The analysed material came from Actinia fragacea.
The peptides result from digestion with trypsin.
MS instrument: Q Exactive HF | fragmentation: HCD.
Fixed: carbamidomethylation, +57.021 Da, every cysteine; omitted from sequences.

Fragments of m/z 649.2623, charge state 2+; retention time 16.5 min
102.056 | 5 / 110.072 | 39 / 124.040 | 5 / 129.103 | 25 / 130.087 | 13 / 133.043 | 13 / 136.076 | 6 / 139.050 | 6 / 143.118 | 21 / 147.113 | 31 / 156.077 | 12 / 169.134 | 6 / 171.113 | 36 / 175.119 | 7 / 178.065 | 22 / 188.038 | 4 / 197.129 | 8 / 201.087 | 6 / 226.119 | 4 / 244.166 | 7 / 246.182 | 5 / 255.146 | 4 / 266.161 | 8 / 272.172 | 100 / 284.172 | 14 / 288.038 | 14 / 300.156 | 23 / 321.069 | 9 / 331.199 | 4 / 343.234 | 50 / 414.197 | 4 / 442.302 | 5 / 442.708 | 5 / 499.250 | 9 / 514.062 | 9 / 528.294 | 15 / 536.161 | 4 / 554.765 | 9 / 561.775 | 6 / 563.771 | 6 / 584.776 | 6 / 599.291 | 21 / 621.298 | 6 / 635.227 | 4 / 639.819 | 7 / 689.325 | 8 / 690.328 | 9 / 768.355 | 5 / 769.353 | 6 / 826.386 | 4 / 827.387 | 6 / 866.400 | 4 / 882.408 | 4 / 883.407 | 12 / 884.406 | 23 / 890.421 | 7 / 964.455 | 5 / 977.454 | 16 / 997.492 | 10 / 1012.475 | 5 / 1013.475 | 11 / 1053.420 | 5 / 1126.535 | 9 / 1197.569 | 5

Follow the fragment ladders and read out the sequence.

For the precursor at m/z 649.2623 in charge state 2+, the neutral mass is 1296.510 Da.

Here is the y series, read from the C-terminus and starting from water plus a proton (19.018):
y1 147.113: +128.095 = K
y2 246.182: +99.069 = V
y3 343.234: +97.052 = P
y4 442.302: +99.068 = V
y? 890.421: +448.119 = residues not identified by this step
y? 977.454: +87.033 = S
Going from the last y ion to the whole peptide (MH+): 320.06 = perhaps C(+57.02) + C(+57.02)

These steps get as far as [gap 320.06]S[gap 448.119]VPVK, leaving the gaps open.

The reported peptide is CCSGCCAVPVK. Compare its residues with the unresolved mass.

C(+57.02)C(+57.02) weighs 320.061, for the gap of 320.06.
GC(+57.02)C(+57.02)A weighs 448.120, for the gap of 448.119.
Whole peptide: calculated 1296.508 Da, measured 1296.510.

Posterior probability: 0.99
Fragment assignments: 129.103: y1-H2O; 130.087: y1-NH3; 133.043: a1; 147.113: y1; 246.182: y2; 321.069: b2; 343.234: y3; 442.302: y4; 890.421: y8; 977.454: y9